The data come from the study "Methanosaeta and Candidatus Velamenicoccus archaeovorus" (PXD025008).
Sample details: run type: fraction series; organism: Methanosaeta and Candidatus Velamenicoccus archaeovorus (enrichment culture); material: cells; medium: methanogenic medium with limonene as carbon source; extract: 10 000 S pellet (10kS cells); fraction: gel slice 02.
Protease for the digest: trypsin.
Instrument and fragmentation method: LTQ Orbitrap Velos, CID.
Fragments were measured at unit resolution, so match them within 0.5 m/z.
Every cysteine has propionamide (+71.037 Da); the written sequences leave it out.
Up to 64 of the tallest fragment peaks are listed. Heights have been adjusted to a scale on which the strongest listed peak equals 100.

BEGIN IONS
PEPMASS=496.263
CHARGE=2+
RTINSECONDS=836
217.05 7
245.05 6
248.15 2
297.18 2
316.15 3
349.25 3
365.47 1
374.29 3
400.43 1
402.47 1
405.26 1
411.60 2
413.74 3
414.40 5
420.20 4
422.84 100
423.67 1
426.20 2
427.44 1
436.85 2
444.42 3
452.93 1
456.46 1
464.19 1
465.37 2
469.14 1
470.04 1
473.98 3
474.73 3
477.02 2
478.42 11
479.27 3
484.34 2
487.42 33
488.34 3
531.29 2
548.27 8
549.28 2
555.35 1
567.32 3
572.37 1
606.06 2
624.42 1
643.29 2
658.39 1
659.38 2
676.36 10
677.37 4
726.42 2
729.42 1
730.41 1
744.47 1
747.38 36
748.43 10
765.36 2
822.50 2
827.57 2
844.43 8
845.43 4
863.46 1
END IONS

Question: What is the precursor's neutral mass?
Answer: With 1.00728 as the proton mass, (m/z − 1.00728) × 2 = 990.511 Da.

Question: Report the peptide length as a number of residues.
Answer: The peptide has 9 residues.

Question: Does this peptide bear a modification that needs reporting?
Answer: No.

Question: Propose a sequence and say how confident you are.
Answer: FPAQQATTK 0.99

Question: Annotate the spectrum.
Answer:
- a2, 217.05
- b2, 245.05
- b3, 316.15
- y3, 349.25
- y7^2, 374.29
- y4, 420.20
- y8^2, 422.84
- p-H2O^2, 487.42
- y5-NH3, 531.29
- y5, 548.27
- y5 iso1, 549.28
- y6-NH3, 659.38
- y6, 676.36
- y6 iso1, 677.37
- y7, 747.38
- y7 iso1, 748.43
- y8, 844.43
- b8, 845.43

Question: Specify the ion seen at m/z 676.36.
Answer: m/z 676.36 is identified as y6, representing the last 6 residues (QQATTK), charge 1+.